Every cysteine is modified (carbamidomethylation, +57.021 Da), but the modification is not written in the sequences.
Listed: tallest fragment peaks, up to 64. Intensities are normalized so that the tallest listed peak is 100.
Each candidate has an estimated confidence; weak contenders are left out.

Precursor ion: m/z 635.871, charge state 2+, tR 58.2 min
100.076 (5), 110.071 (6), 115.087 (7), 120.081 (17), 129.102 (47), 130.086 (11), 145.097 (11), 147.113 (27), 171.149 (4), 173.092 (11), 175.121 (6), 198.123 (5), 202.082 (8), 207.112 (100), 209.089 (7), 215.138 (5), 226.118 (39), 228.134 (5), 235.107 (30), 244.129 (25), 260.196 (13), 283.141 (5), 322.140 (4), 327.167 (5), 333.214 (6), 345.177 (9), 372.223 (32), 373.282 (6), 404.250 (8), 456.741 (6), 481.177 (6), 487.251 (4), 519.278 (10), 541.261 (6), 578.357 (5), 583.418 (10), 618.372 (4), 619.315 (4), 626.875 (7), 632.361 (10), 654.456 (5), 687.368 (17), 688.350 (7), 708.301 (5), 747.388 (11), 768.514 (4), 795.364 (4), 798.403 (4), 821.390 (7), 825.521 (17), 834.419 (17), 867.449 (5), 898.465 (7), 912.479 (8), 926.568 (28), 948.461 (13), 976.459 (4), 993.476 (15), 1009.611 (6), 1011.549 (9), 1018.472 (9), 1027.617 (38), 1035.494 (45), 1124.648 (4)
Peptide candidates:
  DKTTGNAPILLK (very high, 99%)
PTMs: none
Explained intensity: 38%
Precursor neutral mass: 1269.727 Da
Residues the ladder does not order: G5-N6, P8-I9
Marked peaks:
129.10: y1-H2O
226.12: b2-H2O
1027.62: y10
926.57: y9
147.11: y1
244.13: b2
825.52: y8
260.20: y2
130.09: y1-NH3
583.42: y5
345.18: b3
1011.55: b10
898.47: b9
373.28: y3
1009.61: y10-H2O
578.36: y11 2+
327.17: b3-H2O
654.46: y6
283.14: int(NAP)
Probable second peptide in the scan: SFSNSDIDASVK, charge 2, m/z 635.30; its peaks: b2 235.11, b3 322.14, y3 333.21, y4 404.25, y5 519.28, y6 632.36, y7 747.39, y8 834.42, y9 948.46, y10 1035.49

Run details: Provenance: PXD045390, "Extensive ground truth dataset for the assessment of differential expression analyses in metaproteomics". The proteins were cleaved with trypsin. Instrument = Orbitrap Exploris 480; fragmentation = HCD.